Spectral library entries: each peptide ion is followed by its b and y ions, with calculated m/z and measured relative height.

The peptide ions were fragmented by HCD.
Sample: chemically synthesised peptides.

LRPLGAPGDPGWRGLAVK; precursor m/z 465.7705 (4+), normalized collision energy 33
	[147.113,18.0%] y1
	[246.181,4.6%] y2
	[269.179,5.9%] b5^2
	[270.192,7.8%] b2
	[304.698,9.5%] b6^2
	[317.218,1.9%] y3
	[328.531,1.4%] y9^3
	[367.245,0.6%] b3
	[418.231,40.5%] y12^3
	[443.767,1.3%] y8^2
	[480.329,2.3%] b4
	[487.324,1.4%] y5
	[492.293,100.0%] y9^2
	[537.351,59.2%] b5
	[549.806,3.9%] y10^2
	[578.317,15.9%] y11^2
	[608.388,51.6%] b6
	[626.844,40.2%] y12^2
	[690.873,0.7%] y14^2
	[829.504,0.8%] y7
	[877.489,1.3%] b9
	[886.526,2.3%] y8
	[983.578,12.8%] y9
	[1098.605,0.8%] y10
	[1155.627,1.0%] y11

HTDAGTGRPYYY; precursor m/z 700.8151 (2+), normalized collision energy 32
	[182.081,4.1%] y1
	[239.114,65.3%] b2
	[345.145,9.1%] y2
	[354.141,15.5%] b3
	[398.688,2.0%] b8^2
	[425.178,6.2%] b4
	[447.215,0.7%] b9^2
	[482.199,3.3%] b5
	[508.208,0.9%] y3
	[528.747,5.6%] b10^2
	[583.247,2.2%] b6
	[605.261,12.3%] y4
	[610.278,19.3%] b11^2
	[640.269,0.9%] b7
	[796.370,6.1%] b8
	[818.383,11.1%] y6
	[919.431,11.0%] y7
	[976.452,30.6%] y8
	[1047.489,73.6%] y9
	[1056.486,1.7%] b10
	[1162.516,100.0%] y10
	[1219.549,5.6%] b11
	[1263.564,89.7%] y11

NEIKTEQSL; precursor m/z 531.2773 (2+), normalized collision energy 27
	[132.102,28.7%] y1
	[219.134,69.4%] y2
	[244.093,76.7%] b2
	[347.193,5.2%] y3
	[357.177,27.9%] b3
	[358.185,3.9%] b6^2
	[409.735,2.3%] y7^2
	[422.214,9.9%] b7^2
	[465.730,10.8%] b8^2
	[474.256,5.2%] y8^2
	[476.235,1.6%] y4
	[485.272,1.8%] b4
	[577.283,4.5%] y5
	[586.320,4.0%] b5
	[705.378,57.6%] y6
	[715.362,12.9%] b6
	[818.462,100.0%] y7
	[843.421,33.0%] b7
	[930.453,17.7%] b8
	[947.504,6.3%] y8

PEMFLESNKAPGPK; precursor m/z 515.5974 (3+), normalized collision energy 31
	[147.113,17.8%] y1
	[227.103,66.9%] b2
	[244.166,17.0%] y2
	[299.190,4.2%] y6^2
	[301.187,14.5%] y3
	[356.211,10.2%] y7^2
	[358.143,24.3%] b3
	[398.240,70.7%] y4
	[399.727,25.2%] y8^2
	[464.248,11.0%] y9^2
	[469.277,38.3%] y5
	[505.212,25.9%] b4
	[520.790,28.3%] y10^2
	[574.276,2.9%] b10^2
	[594.325,43.3%] y11^2
	[597.372,19.5%] y6
	[618.296,21.2%] b5
	[659.845,100.0%] y12^2
	[711.415,13.3%] y7
	[724.366,67.4%] y13^2
	[747.338,10.1%] b6
	[798.447,33.5%] y8
	[834.370,3.8%] b7
	[927.489,26.1%] y9
	[1040.573,15.5%] y10
	[1187.642,5.0%] y11

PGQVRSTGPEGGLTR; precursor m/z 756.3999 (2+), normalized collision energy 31
	[155.081,3.4%] b2
	[175.119,59.2%] y1
	[276.167,9.5%] y2
	[283.140,38.3%] b3
	[382.208,6.7%] b4
	[503.294,100.0%] y5
	[538.310,22.0%] b5
	[562.278,10.4%] b12^2
	[615.333,9.4%] y12^2
	[618.820,11.7%] b13^2
	[625.342,7.1%] b6
	[669.344,11.3%] b14^2
	[707.873,8.3%] y14^2
	[726.389,33.5%] b7
	[729.389,18.3%] y7
	[786.410,24.3%] y8
	[887.458,17.0%] y9
	[974.490,46.7%] y10
	[1009.506,75.7%] b10
	[1066.528,16.1%] b11
	[1123.549,10.4%] b12
	[1236.633,11.7%] b13
	[1337.681,24.5%] b14

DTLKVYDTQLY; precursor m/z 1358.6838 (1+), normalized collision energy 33
	[182.081,3.3%] y1
	[217.082,18.3%] b2
	[295.165,2.0%] y2
	[330.166,14.7%] b3
	[458.261,23.8%] b4
	[557.329,100.0%] b5
	[720.393,33.5%] b6
	[802.362,2.5%] y6
	[835.420,20.5%] b7
	[901.430,2.1%] y7
	[936.467,5.3%] b8
	[1029.525,6.9%] y8
	[1064.526,8.7%] b9
	[1142.609,2.6%] y9
	[1177.610,6.5%] b10

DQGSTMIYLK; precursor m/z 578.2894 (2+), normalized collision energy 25
	[147.113,8.7%] y1
	[244.093,45.7%] b2
	[260.197,7.6%] y2
	[301.114,6.2%] b3
	[388.146,1.9%] b4
	[423.260,16.2%] y3
	[489.194,3.2%] b5
	[520.776,2.6%] y9^2
	[536.344,7.9%] y4
	[620.234,0.8%] b6
	[733.319,0.9%] b7
	[768.432,17.2%] y6
	[855.464,13.7%] y7
	[896.382,0.7%] b8
	[912.486,100.0%] y8

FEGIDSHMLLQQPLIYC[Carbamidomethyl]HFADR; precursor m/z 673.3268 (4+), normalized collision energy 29
	[175.119,26.7%] y1
	[277.118,61.7%] b2
	[334.140,13.2%] b3
	[361.183,9.0%] y3
	[431.213,15.3%] y10^3
	[484.706,12.9%] y7^2
	[508.251,16.7%] y4
	[541.248,24.8%] y8^2
	[572.279,7.5%] b10^2
	[635.655,8.5%] y15^3
	[645.310,34.3%] y5
	[646.316,100.0%] y10^2
	[681.341,9.2%] y16^3
	[710.346,18.9%] y11^2
	[710.352,18.9%] y17^3
	[748.694,9.1%] y18^3
	[786.389,7.9%] y19^3
	[805.396,84.3%] y20^3
	[805.406,84.3%] b14^2
	[830.917,25.9%] y13^2
	[848.411,22.4%] y21^3
	[887.459,17.9%] y14^2
	[952.979,12.8%] y15^2
	[968.404,23.3%] y7
	[1081.488,12.9%] y8
	[1143.550,9.6%] b10
	[1291.625,12.9%] y10

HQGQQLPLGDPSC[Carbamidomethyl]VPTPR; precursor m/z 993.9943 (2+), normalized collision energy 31
	[175.119,1.0%] y1
	[266.125,32.4%] b2
	[272.172,4.8%] y2
	[323.146,3.1%] b3
	[451.205,10.0%] b4
	[470.272,13.1%] y4
	[569.341,2.4%] y5
	[579.263,15.6%] b5
	[648.324,1.2%] y12^2
	[692.347,37.4%] b6
	[729.371,1.0%] y6
	[789.400,0.6%] b7
	[858.412,7.4%] b16^2
	[902.484,3.3%] b8
	[913.456,100.0%] y8
	[959.506,0.8%] b9
	[1028.483,2.2%] y9
	[1074.533,20.1%] b10
	[1085.504,7.1%] y10
	[1198.589,1.2%] y11
	[1295.641,46.4%] y12
	[1408.725,6.9%] y13
	[1517.717,1.0%] b14
	[1536.784,2.9%] y14
	[1721.864,6.8%] y16

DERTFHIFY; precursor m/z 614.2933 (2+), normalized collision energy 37
	[182.081,10.8%] y1
	[245.077,0.9%] b2
	[329.150,17.4%] y2
	[393.680,58.9%] b6^2
	[401.178,3.8%] b3
	[450.222,5.5%] b7^2
	[502.226,5.4%] b4
	[523.756,0.9%] b8^2
	[649.294,53.2%] b5
	[786.353,100.0%] b6
	[899.437,6.8%] b7

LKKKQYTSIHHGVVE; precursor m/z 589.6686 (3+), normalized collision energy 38
	[148.060,100.0%] y1
	[242.186,20.2%] b2
	[247.129,52.3%] y2
	[249.692,0.5%] b4^2
	[313.721,2.4%] b5^2
	[370.281,5.0%] b3
	[395.253,5.4%] b6^2
	[403.219,5.8%] y4
	[439.230,3.8%] y8^2
	[445.777,7.3%] b7^2
	[489.293,4.3%] b8^2
	[498.376,4.0%] b4
	[540.278,16.4%] y5
	[545.835,3.5%] b9^2
	[614.364,35.5%] b10^2
	[626.435,2.1%] b5
	[677.337,9.0%] y6
	[682.893,11.0%] b11^2
	[699.362,2.7%] y12^2
	[711.404,41.4%] b12^2
	[760.938,27.8%] b13^2
	[763.410,6.1%] y13^2
	[790.421,1.8%] y7
	[810.473,4.0%] b14^2
	[827.457,2.7%] y14^2
	[877.453,7.1%] y8
	[890.546,2.2%] b7
	[977.578,3.9%] b8
	[978.500,5.4%] y9
	[1090.662,5.5%] b9
	[1141.564,3.9%] y10
	[1227.721,8.5%] b10
	[1269.622,1.2%] y11
	[1397.717,0.8%] y12

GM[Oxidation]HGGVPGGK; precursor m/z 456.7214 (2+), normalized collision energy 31
	[147.113,10.5%] y1
	[204.134,8.5%] y2
	[205.064,4.4%] b2
	[261.156,7.0%] y3
	[278.121,7.5%] b6^2
	[342.123,4.6%] b3
	[354.693,100.0%] y8^2
	[358.208,64.2%] y4
	[399.145,3.7%] b4
	[514.298,5.8%] y6
	[555.234,15.4%] b6
	[571.320,39.9%] y7
	[708.379,14.8%] y8

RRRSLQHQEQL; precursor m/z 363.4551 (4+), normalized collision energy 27
	[132.102,20.9%] y1
	[266.500,3.0%] b6^3
	[312.186,44.5%] b7^3
	[354.872,60.9%] b8^3
	[397.887,100.0%] b9^3
	[399.246,22.8%] b6^2
	[440.573,30.4%] b10^3
	[467.776,67.2%] b7^2
	[531.805,13.9%] b8^2
	[596.326,23.4%] b9^2

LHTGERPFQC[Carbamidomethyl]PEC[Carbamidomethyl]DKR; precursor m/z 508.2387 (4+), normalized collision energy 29
	[152.111,8.1%] y2^2
	[175.119,13.6%] y1
	[251.150,64.0%] b2
	[289.639,5.4%] y4^2
	[303.214,21.5%] y2
	[347.685,3.6%] b6^2
	[352.198,5.6%] b3
	[402.687,17.7%] y6^2
	[418.241,9.6%] y3
	[469.746,3.9%] b8^2
	[482.702,6.0%] y7^2
	[533.775,16.5%] b9^2
	[560.252,13.3%] y13^3
	[578.271,29.0%] y4
	[593.935,100.0%] y14^3
	[613.790,23.3%] b10^2
	[639.621,6.8%] y15^3
	[668.792,3.3%] y10^2
	[707.314,8.2%] y5
	[726.838,6.3%] b12^2
	[804.367,33.5%] y6
	[811.364,3.9%] y12^2
	[839.875,6.1%] y13^2
	[864.367,3.9%] b14^2
	[964.398,6.7%] y7